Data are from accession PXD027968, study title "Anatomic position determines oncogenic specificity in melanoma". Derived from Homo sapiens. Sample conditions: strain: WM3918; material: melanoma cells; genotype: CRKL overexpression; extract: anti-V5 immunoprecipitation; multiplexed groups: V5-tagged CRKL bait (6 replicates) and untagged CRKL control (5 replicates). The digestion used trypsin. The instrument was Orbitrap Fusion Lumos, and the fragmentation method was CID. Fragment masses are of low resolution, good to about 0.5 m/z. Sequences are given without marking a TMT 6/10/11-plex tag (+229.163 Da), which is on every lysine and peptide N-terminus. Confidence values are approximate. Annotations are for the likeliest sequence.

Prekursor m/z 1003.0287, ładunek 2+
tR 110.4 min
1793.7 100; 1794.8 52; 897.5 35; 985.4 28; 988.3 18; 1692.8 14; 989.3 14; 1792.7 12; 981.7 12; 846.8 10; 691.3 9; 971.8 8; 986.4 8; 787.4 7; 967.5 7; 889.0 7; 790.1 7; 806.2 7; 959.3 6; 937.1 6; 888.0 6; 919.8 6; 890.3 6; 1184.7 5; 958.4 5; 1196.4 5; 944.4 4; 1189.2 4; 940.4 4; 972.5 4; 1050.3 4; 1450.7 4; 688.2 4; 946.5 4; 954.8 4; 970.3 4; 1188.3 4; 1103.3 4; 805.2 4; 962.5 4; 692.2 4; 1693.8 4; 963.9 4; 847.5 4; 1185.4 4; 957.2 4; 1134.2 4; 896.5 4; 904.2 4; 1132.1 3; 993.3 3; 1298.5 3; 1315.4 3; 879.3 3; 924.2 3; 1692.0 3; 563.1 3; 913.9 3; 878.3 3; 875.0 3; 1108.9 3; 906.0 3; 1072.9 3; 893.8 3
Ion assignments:
- b3, 563.1
- b4, 691.3
- b4 isotope, 692.2
- b7-H2O, 970.3
- b7, 988.3
- b7 isotope, 989.3
- b9, 1188.3
- b15, 1792.7
Top hit: M[Oxidation]SVQPTVSLGGFEITPP (0.65)
Measured neutral mass: 2004.043 Da